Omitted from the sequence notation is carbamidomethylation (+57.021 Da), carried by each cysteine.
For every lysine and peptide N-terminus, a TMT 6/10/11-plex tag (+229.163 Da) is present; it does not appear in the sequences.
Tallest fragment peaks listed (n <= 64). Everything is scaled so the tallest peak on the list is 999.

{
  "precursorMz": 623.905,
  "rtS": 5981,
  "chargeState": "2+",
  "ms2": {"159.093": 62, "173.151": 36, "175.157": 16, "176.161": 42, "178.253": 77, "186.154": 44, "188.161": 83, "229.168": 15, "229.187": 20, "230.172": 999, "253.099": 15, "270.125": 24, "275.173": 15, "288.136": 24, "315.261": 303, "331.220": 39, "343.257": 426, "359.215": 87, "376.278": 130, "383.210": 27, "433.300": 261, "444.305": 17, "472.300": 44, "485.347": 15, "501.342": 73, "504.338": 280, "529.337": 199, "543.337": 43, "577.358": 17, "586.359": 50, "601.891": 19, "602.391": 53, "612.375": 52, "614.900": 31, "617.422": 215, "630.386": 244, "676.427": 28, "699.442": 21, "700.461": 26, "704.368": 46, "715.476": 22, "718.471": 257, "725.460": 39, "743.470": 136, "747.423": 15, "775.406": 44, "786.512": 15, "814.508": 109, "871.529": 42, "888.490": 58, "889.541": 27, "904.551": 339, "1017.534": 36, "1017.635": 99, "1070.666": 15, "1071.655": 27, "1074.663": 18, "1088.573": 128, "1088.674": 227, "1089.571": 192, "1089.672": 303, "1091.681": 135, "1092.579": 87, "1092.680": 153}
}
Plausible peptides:
1. LWTLAGK - 99%
Mods: only the fixed ones
Molecular formula: C54[13C]8H101N11[15N]2O13
Calculated monoisotopic mass: 1245.7851 Da
Matched intensity: 65%
Backbone bonds with an ion: 6 of 6
Observed mass: 1245.795 Da
Order taken from the database: none
Annotated peaks:
230.172 intact tag
343.257 b1
904.551 y6
315.261 a1
504.338 y3
433.300 y2
718.471 y5
630.386 b3
617.422 y4
529.337 b2
743.470 b4
376.278 y1
814.508 b5
501.342 a2
159.093 immonium W
602.391 a3
612.375 b3-H2O
871.529 b6
725.460 b4-H2O
614.900 precursor-H2O++
700.461 y5-H2O
270.125 internal WT-H2O
288.136 internal WT
715.476 a4
786.512 a5

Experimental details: Species: Desulfitobacterium hafniense DCB-2. Experimental condition: strain: DCB-2; material: cells; extract: OFF-Gel peptide fraction; fraction: 12. Proteins were digested with trypsin. Peptides were fragmented with HCD and the spectra were recorded on Orbitrap Fusion Lumos.